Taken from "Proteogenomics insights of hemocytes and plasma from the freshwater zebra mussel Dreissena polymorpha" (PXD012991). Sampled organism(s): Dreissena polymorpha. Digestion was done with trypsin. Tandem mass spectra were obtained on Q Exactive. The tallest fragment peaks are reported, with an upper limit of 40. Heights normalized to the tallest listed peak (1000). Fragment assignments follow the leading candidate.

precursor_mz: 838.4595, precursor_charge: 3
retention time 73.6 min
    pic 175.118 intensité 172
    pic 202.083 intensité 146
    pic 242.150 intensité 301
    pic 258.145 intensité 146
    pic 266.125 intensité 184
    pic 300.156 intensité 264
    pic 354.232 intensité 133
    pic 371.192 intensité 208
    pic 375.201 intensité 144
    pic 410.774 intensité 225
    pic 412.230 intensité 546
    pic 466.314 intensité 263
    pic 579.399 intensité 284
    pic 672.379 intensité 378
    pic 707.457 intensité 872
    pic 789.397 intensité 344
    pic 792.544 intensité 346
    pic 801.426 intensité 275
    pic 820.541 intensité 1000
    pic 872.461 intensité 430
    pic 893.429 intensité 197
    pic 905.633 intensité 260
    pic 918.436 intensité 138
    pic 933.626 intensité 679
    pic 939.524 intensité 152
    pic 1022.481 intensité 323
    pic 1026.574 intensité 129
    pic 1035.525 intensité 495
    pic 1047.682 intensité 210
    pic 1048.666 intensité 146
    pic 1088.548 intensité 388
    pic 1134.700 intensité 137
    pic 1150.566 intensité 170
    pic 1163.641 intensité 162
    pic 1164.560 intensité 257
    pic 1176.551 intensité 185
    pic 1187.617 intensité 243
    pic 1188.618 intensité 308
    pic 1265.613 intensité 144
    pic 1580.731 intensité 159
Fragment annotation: [(412.230, "y3"), (672.379, "y5"), (801.426, "y6"), (872.461, "y7"), (1035.525, "y8"), (1164.560, "y9"), (1265.613, "y10"), (1580.731, "y13"), (466.314, "b4"), (579.399, "b5"), (707.457, "b6"), (354.232, "b6++"), (820.541, "b7"), (410.774, "b7++"), (933.626, "b8"), (1134.700, "b10"), (258.145, "y2-NH3"), (175.118, "b3-H2O++"), (792.544, "a7"), (905.633, "a8"), (202.083, "int(NS)"), (242.150, "int(LQ)"), (266.125, "int(HQ)")]
Plausible peptides:
1) RPLVLQLINSNTEYAEFIHQK [0.99]
Theoretical neutral mass: 2512.3438 Da
Error: +5.1 ppm
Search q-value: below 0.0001
Protein match: dynamin GTPase (DPMN_149681, A0A9D4J4X5)
Location: 13-33
Precursor neutral mass: 2512.357 Da